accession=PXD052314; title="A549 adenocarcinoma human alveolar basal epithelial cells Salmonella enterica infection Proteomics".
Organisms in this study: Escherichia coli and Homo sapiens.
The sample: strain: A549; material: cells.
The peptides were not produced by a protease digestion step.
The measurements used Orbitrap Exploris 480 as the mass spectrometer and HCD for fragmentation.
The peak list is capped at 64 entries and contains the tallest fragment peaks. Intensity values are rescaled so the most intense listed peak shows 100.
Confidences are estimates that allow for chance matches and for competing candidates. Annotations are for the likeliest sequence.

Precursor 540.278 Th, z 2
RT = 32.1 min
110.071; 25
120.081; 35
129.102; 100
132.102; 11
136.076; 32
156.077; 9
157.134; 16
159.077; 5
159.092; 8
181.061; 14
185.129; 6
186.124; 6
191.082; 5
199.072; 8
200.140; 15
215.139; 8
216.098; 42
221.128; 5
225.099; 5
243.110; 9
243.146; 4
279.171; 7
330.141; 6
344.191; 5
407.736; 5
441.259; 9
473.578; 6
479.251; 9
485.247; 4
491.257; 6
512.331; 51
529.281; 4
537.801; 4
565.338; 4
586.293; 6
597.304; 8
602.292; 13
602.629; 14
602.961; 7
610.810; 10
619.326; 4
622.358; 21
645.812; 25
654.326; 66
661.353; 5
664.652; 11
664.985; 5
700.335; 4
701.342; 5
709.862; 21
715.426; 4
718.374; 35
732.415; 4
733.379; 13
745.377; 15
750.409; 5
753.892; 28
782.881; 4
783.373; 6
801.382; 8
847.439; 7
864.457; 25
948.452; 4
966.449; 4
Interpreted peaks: [(132.102, "y1 +I"), (279.171, "y2 +F"), (565.338, "y5 +GKT"), (622.358, "y6 +G"), (750.409, "y7 +Q"), (864.457, "y8 +N"), (216.098, "b2 +SQ"), (330.141, "b3 +N"), (700.335, "b7"), (801.382, "b8 +T"), (948.452, "b9 +F"), (732.415, "y7-H2O"), (733.379, "y7-NH3"), (847.439, "y8-NH3"), (199.072, "b2-NH3"), (783.373, "b8-H2O"), (243.110, "QGG internal"), (243.146, "GGK internal"), (344.191, "GGKT internal"), (120.081, "imm. F")]
Hits:
1) SQNQGGKTFI (prob. 0.99)
Modifications: none | Calculated mass: 1078.5407 Da | Bonds covered: 7 of 9 | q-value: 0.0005 | Protein match: Glutathione S-transferase P (GSTP1, P09211) | Protein positions: 135-144 | Protein's organism: Homo sapiens | Neutral mass: 1078.541 Da